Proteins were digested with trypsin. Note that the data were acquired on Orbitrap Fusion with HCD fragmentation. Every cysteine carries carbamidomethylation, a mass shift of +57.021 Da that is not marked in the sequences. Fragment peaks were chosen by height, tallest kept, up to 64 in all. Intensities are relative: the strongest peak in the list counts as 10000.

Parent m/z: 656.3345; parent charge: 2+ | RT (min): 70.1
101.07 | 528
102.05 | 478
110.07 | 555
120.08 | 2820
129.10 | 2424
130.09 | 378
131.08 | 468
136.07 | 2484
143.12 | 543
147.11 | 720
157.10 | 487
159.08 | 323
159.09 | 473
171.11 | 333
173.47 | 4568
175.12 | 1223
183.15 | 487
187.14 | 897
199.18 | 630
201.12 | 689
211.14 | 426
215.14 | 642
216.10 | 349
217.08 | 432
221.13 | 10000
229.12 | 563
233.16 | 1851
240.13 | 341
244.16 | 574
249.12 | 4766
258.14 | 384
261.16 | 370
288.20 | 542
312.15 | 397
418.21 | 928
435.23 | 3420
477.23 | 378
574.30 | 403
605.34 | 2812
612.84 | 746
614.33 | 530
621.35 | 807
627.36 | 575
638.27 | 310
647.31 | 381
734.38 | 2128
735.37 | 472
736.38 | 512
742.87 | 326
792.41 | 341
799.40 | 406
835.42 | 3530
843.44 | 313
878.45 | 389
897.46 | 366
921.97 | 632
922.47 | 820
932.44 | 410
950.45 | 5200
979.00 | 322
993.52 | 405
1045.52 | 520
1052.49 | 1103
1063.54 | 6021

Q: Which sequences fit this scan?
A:
1. TFLDTEGIPYR 0.99

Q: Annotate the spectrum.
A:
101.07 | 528 [unknown]
102.05 | 478 [imm E]
110.07 | 555 [unknown]
120.08 | 2820 [imm F]
129.10 | 2424 [unknown]
130.09 | 378 [unknown]
131.08 | 468 [unknown]
136.07 | 2484 [imm Y]
143.12 | 543 [internal GI-CO]
147.11 | 720 [unknown]
157.10 | 487 [unknown]
159.08 | 323 [unknown]
159.09 | 473 [unknown]
171.11 | 333 [internal GI]
173.47 | 4568 [unknown]
175.12 | 1223 [y1]
183.15 | 487 [internal IP-CO]
187.14 | 897 [unknown]
199.18 | 630 [unknown]
201.12 | 689 [internal LD-CO]
211.14 | 426 [internal IP]
215.14 | 642 [unknown]
216.10 | 349 [unknown]
217.08 | 432 [internal DT]
221.13 | 10000 [a2]
229.12 | 563 [internal LD]
233.16 | 1851 [internal FL-CO]
240.13 | 341 [unknown]
244.16 | 574 [unknown]
249.12 | 4766 [b2]
258.14 | 384 [unknown]
261.16 | 370 [internal FL]
288.20 | 542 [unknown]
312.15 | 397 [unknown]
418.21 | 928 [y3-NH3]
435.23 | 3420 [y3]
477.23 | 378 [b4]
574.30 | 403 [unknown]
605.34 | 2812 [y5]
612.84 | 746 [unknown]
614.33 | 530 [unknown]
621.35 | 807 [unknown]
627.36 | 575 [unknown]
638.27 | 310 [unknown]
647.31 | 381 [unknown]
734.38 | 2128 [y6]
735.37 | 472 [unknown]
736.38 | 512 [unknown]
742.87 | 326 [unknown]
792.41 | 341 [unknown]
799.40 | 406 [unknown]
835.42 | 3530 [y7]
843.44 | 313 [unknown]
878.45 | 389 [unknown]
897.46 | 366 [unknown]
921.97 | 632 [unknown]
922.47 | 820 [unknown]
932.44 | 410 [y8-H2O]
950.45 | 5200 [y8]
979.00 | 322 [unknown]
993.52 | 405 [unknown]
1045.52 | 520 [y9-H2O]
1052.49 | 1103 [unknown]
1063.54 | 6021 [y9]

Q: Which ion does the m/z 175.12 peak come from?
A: m/z 175.12 is y1: the last residue (R), charge 1+.

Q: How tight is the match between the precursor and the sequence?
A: Calculated m/z: 656.3326; error: +2.9 ppm.

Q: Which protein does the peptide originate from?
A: Histamine N-methyltransferase (ROHU_019591, A0A498NB67), residues 170 to 180 (not unique: other genes encoding it, 1).